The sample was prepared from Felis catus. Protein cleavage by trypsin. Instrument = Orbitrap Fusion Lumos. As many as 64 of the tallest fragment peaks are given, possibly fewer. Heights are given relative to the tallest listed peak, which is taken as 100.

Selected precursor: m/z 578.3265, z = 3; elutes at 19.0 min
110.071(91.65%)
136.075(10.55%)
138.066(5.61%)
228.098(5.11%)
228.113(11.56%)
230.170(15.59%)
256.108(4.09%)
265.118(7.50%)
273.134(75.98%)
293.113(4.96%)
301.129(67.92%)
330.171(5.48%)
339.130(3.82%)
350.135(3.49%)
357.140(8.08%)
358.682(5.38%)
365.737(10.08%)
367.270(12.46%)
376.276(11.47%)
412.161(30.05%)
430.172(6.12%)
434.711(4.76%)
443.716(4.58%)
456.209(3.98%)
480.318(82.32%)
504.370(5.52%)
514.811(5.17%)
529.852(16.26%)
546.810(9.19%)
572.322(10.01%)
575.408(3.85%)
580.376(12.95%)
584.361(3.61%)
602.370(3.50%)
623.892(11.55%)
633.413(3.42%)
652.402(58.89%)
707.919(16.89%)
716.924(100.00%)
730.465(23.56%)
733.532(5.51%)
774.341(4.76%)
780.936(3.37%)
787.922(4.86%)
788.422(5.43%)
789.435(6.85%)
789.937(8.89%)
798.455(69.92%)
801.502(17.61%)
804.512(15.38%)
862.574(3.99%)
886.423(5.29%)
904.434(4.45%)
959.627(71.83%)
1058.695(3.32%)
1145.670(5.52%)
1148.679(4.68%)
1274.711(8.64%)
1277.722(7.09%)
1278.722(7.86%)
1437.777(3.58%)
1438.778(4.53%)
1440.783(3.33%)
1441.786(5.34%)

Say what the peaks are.
mz,ion
376.276,y(1)
733.532,y(2)
367.270,y(2)(2+)
862.574,y(3)
959.627,y(4)
480.318,y(4)(2+)
1058.695,y(5)
529.852,y(5)(2+)
580.376,y(6)(2+)
623.892,y(7)(2+)
652.402,y(8)(2+)
716.924,y(9)(2+)
798.455,y(10)(2+)
301.129,b(2)
430.172,b(3)
774.341,b(7)
707.919,y(9)-18(2+)
789.937,y(10)-17(2+)
412.161,b(3)-18
273.134,a(2)
572.322,p-18(3+)
265.118,internal YE-28
293.113,internal YE
350.135,internal YEG
584.361,internal PEK[TMT6plex]
110.071,H immonium
136.075,Y immonium
230.170,tag ion

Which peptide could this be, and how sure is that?
HYEGSTVPEK[TMT6plex]K[TMT6plex] (high)

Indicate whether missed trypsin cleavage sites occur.
Yes, 1; the enzyme did not cut after K10.